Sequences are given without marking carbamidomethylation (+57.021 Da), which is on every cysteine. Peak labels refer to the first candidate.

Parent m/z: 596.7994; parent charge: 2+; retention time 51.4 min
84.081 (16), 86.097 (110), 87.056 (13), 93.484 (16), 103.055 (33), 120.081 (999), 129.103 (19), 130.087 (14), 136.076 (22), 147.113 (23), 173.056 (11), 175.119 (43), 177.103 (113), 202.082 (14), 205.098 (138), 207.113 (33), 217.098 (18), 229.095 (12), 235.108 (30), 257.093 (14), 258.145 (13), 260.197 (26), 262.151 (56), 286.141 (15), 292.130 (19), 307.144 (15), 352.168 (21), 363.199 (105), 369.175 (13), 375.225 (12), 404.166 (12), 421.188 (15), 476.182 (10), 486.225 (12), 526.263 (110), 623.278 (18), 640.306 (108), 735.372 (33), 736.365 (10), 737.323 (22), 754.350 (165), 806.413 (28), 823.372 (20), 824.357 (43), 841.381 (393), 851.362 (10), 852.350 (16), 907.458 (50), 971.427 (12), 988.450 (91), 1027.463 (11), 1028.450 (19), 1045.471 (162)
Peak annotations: 84.08 = imm K-NH3, 86.10 = imm L/I, 129.10 = y1-H2O, 130.09 = y1-NH3, 147.11 = y1, 173.06 = b2, 258.15 = a3, 260.20 = y2, 286.14 = b3, 369.18 = b4-H2O, 375.23 = y3, 735.37 = y6, 806.41 = y7, 907.46 = y8
Candidates, best first:
1. DGLTATQMDIK, 90%
Formula: C49H85N13O19S
Calculated monoisotopic mass: 1191.5805 Da
Precursor mass error: +3.1 ppm
Share of listed intensity explained: 11%
Backbone bonds with an ion: 7 of 10
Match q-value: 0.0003
Protein match: Polyribonucleotide nucleotidyltransferase (pnp, D8DXI4)
Position in protein: 500-510
Observed mass: 1191.584 Da
Likely also present: FGFSNNYTSR, charge 2, m/z 596.77; its peaks: 175.12 = y1, 205.10 = b2, 262.15 = y2, 352.17 = b3, 363.20 = y3, 526.26 = y4, 640.31 = y5, 754.35 = y6, 841.38 = y7, 988.45 = y8, 1045.47 = y9

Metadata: The specimen is from Segatella baroniae B14. Conditions of this sample: strain: B14; material: cells; medium: M2-B. Digestion of the proteins employed trypsin. Note that the data were acquired on Q Exactive HF with HCD fragmentation.